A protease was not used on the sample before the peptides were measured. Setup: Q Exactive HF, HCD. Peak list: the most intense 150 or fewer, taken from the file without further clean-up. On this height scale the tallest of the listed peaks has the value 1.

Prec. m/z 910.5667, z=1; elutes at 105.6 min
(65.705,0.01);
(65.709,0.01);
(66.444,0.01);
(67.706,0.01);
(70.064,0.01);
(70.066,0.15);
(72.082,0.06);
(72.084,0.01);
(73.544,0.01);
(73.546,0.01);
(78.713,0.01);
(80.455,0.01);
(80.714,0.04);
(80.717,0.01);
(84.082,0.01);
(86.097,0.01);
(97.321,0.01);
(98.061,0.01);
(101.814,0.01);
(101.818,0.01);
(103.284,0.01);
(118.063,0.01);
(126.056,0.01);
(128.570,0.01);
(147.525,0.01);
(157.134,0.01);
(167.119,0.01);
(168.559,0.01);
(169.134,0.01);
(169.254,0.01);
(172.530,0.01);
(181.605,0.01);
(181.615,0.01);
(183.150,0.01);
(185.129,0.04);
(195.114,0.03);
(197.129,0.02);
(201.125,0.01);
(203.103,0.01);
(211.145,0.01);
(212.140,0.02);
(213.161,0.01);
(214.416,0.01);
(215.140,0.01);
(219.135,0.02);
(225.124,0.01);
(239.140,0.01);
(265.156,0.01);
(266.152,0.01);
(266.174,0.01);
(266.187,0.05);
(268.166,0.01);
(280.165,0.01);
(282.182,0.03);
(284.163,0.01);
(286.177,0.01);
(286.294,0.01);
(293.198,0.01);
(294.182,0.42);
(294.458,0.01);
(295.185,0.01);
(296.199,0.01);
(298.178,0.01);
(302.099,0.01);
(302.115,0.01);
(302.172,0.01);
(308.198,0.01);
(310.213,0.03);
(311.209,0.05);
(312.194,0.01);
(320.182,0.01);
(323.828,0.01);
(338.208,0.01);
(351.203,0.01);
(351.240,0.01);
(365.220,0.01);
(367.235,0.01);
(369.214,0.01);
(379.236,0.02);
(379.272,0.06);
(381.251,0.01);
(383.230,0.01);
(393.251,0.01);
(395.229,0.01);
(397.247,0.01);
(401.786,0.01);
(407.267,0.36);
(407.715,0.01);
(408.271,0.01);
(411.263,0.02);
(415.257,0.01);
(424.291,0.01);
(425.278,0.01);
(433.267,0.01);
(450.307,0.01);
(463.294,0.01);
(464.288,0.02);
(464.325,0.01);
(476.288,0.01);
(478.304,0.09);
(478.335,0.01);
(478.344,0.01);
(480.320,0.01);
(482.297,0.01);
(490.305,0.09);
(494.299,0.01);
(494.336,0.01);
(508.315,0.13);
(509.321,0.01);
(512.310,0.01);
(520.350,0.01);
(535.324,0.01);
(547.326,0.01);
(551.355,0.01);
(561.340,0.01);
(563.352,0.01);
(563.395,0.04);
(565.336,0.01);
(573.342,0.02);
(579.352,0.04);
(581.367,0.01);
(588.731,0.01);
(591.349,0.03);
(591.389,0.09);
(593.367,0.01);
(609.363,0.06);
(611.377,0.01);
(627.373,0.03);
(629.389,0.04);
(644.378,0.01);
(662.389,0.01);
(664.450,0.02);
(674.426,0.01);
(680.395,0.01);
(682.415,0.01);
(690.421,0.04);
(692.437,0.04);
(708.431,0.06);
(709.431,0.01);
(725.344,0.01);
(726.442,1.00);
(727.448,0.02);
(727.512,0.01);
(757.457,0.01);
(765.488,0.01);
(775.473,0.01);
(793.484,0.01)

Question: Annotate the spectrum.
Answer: {"219.135": "y2 +TV", "320.182": "y3 +T", "433.267": "y4 +L", "629.389": "y6 +PV", "726.442": "y7 +P", "185.129": "b2 +AL", "282.182": "b3 +P", "379.236": "b4 +P", "478.304": "b5 +V", "591.389": "b6 +L", "692.437": "b7 +T", "793.484": "b8 +T", "201.125": "y2-H2O", "302.172": "y3-H2O", "415.257": "y4-H2O", "611.377": "y6-H2O", "708.431": "y7-H2O", "674.426": "b7-H2O", "775.473": "b8-H2O", "157.134": "a2", "351.240": "a4", "450.307": "a5", "563.395": "a6", "765.488": "a8", "167.119": "internal-PP-CO", "169.134": "internal-PV-CO", "183.150": "internal-LP-CO", "195.114": "internal-PP", "197.129": "internal-PV", "203.103": "internal-TT", "211.145": "internal-LP", "213.161": "internal-VL", "215.140": "internal-LT", "294.182": "internal-PPV", "308.198": "internal-LPP", "310.213": "internal-PVL", "407.267": "internal-LPPV", "411.263": "internal-PVLT", "508.315": "internal-PPVLT", "512.310": "internal-PVLTT", "609.363": "internal-PPVLTT", "70.066": "immonium P", "72.082": "immonium V", "86.097": "immonium L/I", "295.185": "internal-PPV 13C", "408.271": "internal-LPPV 13C", "509.321": "internal-PPVLT 13C", "709.431": "y7-H2O 13C", "727.448": "y7 13C"}

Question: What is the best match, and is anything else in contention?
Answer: ALPPVLTTV
How sure: 99%

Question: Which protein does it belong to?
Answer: La-related protein 1 (LARP1, Q6PKG0), residues 131 to 139.

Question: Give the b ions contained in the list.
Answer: b2, b3, b4, b5, b6, b7 and b8.

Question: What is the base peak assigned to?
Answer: What appears at m/z 726.442 is y7, namely the last 7 residues (PPVLTTV), charge 1+.